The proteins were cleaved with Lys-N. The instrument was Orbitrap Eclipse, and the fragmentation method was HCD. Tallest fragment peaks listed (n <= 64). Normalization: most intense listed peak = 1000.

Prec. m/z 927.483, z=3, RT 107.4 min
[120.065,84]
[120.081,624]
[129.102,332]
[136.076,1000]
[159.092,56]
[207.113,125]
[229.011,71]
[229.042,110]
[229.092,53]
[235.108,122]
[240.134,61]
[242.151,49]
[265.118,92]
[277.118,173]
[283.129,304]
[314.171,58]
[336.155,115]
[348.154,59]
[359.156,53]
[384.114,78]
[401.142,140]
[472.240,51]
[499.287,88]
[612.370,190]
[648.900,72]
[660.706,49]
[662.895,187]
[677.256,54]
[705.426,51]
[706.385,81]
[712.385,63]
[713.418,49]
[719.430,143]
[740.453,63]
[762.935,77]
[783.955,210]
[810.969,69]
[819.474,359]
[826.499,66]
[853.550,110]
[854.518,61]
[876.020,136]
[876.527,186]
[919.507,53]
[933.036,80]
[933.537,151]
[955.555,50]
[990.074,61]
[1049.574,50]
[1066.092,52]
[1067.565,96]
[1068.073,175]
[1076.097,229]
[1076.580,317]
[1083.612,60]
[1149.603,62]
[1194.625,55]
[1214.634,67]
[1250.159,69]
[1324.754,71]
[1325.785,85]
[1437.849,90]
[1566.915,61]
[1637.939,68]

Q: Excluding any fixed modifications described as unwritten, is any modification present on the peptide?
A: Negative.

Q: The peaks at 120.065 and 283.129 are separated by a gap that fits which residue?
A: The residue mass of tyrosine (Y) is 163.063, which matches the gap of 163.064.

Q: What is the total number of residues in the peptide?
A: 24 amino acid residues.

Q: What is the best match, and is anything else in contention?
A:
- KQEIIKITEQLIEAINNGDFEAYT: 99%

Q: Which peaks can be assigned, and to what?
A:
y1	120.07
b2-H2O^2	120.08
Imm-Y	136.08
internal AY-CO	207.11
internal NN	229.09
internal AY	235.11
b2-NH3	240.13
internal QL	242.15
y2-H2O	265.12
internal FE	277.12
y2	283.13
internal IEA	314.17
y3-H2O	336.16
internal FEA	348.15
internal TEQ	359.16
internal NNGD	401.14
internal ITEQ	472.24
b4	499.29
b5	612.37
b11^2	662.90
b12^2	719.43
b6	740.45
b13^2	783.96
b14-NH3^2	810.97
b14^2	819.47
b7	853.55
b15^2	876.02
b15^2 iso1	876.53
b16^2	933.04
b16^2 iso1	933.54
b17^2	990.07
b19-NH3^2	1067.57
b19-NH3^2 iso1	1068.07
b19^2	1076.10
b20^2	1149.60
b12	1437.85
b13	1566.92
b14	1637.94

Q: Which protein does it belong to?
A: Calcium/calmodulin-dependent protein kinase type II subunit gamma (CAMK2G, Q13555), residues 427 to 450.

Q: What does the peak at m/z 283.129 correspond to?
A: You are looking at y2 at m/z 283.129, which corresponds to the last 2 residues (YT), charge 1+.

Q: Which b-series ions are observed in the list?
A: b4, b5, b6, b7, b11, b12, b13, b14, b15, b16, b17, b19 and b20.